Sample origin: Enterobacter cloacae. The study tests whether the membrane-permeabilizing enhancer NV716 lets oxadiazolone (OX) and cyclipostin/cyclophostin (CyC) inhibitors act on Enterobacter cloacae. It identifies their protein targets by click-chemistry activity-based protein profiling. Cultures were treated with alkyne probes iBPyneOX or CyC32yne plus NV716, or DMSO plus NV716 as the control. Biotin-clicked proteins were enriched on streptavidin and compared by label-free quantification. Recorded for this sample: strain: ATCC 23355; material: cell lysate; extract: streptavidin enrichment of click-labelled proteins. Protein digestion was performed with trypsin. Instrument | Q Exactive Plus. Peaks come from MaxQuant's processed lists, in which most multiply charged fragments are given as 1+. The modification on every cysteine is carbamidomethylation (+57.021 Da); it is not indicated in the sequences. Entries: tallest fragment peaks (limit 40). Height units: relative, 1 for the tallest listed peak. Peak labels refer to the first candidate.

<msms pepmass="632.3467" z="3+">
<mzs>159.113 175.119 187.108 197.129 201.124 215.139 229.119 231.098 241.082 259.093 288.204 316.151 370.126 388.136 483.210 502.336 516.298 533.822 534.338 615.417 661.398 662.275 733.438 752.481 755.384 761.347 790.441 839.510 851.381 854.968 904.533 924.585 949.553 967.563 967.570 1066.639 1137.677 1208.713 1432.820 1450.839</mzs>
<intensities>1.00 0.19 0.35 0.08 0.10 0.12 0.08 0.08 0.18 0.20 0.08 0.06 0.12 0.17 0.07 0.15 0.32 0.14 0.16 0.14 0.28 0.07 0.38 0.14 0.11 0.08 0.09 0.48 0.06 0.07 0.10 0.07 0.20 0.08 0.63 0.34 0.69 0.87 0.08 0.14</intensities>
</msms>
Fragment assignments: {"159.113": "a2", "1208.713": "y11", "1137.677": "y10", "967.570": "y8", "839.510": "y7", "187.108": "b2", "1066.639": "y9", "661.398": "y12^2", "949.553": "y8-H2O", "259.093": "internal EE", "175.119": "y1", "241.082": "internal EE-H2O", "388.136": "internal EEE", "502.336": "y4", "615.417": "y5", "752.481": "y6", "533.822": "y9^2", "1450.839": "y13", "215.139": "internal LT", "370.126": "internal EEE-H2O", "201.124": "internal VE-CO", "790.441": "y14^2", "231.098": "internal EE-CO", "1432.820": "y13-H2O", "229.119": "internal VE", "288.204": "y2", "197.129": "internal LT-H2O", "854.968": "y15^2", "316.151": "b3"}
Interpretation: SVEEEIAAVQSHLTLLR
Probability correct: 99%
Alternatives: none in contention
Chemical formula: C82H139N23O28
Theoretical neutral mass: 1894.0160 Da
Cleavages seen: 14 of 16
Order taken from the database: S1-V2, T14-L15